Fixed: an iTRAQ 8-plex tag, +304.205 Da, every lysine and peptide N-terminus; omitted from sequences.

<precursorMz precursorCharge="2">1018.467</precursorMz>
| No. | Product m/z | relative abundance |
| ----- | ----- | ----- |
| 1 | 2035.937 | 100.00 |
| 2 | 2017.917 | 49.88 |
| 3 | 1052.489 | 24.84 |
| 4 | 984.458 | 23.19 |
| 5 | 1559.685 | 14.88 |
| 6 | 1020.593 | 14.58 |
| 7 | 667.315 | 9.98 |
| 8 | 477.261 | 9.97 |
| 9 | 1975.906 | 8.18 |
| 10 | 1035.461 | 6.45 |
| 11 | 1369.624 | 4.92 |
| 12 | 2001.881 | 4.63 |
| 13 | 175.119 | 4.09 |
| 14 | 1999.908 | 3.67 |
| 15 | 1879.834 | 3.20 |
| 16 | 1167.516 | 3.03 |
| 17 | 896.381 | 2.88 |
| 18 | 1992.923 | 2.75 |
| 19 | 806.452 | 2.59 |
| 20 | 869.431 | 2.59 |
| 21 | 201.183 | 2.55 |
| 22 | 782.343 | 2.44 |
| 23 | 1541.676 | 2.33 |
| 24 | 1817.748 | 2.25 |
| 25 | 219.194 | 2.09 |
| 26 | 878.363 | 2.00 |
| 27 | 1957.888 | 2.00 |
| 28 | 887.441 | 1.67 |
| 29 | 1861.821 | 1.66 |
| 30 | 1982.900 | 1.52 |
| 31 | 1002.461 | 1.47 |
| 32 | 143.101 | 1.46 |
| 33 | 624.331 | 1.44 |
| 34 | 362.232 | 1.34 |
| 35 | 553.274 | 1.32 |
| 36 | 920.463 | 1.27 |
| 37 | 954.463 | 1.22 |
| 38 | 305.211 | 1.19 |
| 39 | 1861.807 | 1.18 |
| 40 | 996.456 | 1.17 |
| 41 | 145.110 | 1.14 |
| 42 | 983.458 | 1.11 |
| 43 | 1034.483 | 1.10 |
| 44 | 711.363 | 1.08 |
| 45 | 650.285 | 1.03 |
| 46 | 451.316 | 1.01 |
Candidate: GDFSSAN[+0.9840]NRDNTYNR (confident, 99%)
Modifications: deamidation on N7
Chemical formula: C76[13C]7H126N27[15N]O32
Theoretical neutral mass: 2034.9298 Da
Matched intensity: 65%
Observed mass: 2034.919 Da
Residues whose order the peaks leave open: S5-A6, N8-R9, T12-N14
Ions assigned: 175.119 y1, 305.211 intact tag, 362.232 b1, 477.261 b2, 553.274 y4, 624.331 b3, 650.285 y5-17, 667.315 y5, 711.363 b4, 782.343 y6, 869.431 b6, 984.458 b7, 1034.483 y8-18, 1035.461 y8-17, 1052.489 y8, 1167.516 y9, 1369.624 b10, 1541.676 y13-18, 1559.685 y13, 1861.821 b14, 2035.937 precursor

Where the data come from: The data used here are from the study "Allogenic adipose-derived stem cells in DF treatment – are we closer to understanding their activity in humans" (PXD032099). Material from Homo sapiens was analysed. Peptides were produced with trypsin as the protease. For these measurements the instrument was Q Exactive. Peaks come from MaxQuant's processed lists, in which most multiply charged fragments are given as 1+.